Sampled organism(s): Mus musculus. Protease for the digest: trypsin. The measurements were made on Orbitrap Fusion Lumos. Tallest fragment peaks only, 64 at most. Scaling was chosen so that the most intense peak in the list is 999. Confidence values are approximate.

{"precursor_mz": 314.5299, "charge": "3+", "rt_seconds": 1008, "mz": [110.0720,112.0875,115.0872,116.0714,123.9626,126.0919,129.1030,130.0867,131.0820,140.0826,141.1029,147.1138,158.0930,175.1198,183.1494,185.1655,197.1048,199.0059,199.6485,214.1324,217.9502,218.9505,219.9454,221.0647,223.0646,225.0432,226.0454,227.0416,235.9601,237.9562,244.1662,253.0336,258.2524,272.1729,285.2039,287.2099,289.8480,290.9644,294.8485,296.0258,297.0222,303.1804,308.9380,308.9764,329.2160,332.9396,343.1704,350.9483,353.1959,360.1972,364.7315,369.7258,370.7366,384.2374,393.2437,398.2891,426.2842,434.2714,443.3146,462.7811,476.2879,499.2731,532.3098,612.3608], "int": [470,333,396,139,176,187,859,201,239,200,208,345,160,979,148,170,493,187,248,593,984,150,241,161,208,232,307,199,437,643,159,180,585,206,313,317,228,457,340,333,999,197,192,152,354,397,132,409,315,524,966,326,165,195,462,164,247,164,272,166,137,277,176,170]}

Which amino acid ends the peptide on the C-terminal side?
It is arginine (R).

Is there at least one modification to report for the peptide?
No, nothing to report.

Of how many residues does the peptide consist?
Number of residues: 8.

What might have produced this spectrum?
- GRVIRGQR | high, 98%

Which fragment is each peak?
immonium R-17 (112.0875), y1-17 (158.0930), y1 (175.1198), b2-17 (197.1048), b2 (214.1324), a3 (285.2039), y2 (303.1804), y3-17 (343.1704), y3 (360.1972), y6(2+) (364.7315), b7(2+) (384.2374), a4 (398.2891), b4 (426.2842), y7-17(2+) (434.2714), y4-17 (499.2731), y5-17 (612.3608)

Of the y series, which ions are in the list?
y1, y2, y3 and y6.

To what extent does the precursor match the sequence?
Calculated m/z 314.5299 implies an error of 0.0 ppm.

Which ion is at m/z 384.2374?
m/z 384.2374 is labelled b7(2+), which refers to the first 7 residues (GRVIRGQ), charge 2+.

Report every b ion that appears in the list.
b2, b4 and b7.